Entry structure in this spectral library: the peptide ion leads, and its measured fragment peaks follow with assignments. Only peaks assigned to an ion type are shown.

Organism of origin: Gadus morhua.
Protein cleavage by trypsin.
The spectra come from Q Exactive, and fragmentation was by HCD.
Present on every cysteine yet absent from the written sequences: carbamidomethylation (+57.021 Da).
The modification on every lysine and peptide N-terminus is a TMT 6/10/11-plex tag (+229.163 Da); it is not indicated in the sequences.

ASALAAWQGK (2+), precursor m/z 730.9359
159.092 5 immonium W
230.171 100 cleaved tag
273.213 11 a1
301.208 16 b1
376.276 14 y1
388.240 15 b2
431.282 7 a3
433.298 29 y2
459.277 27 b3
544.330 5 y3-NH3
544.366 5 a4
561.357 21 y3
572.361 34 b4
643.399 35 b5
714.436 34 b6
747.436 21 y4
818.474 20 y5
872.523 5 a7
889.511 20 y6
900.515 9 b7
1002.595 10 y7
1010.568 5 b8-H2O
1028.575 10 b8
1073.633 5 y8
1160.665 11 y9
Match confidence: 0.99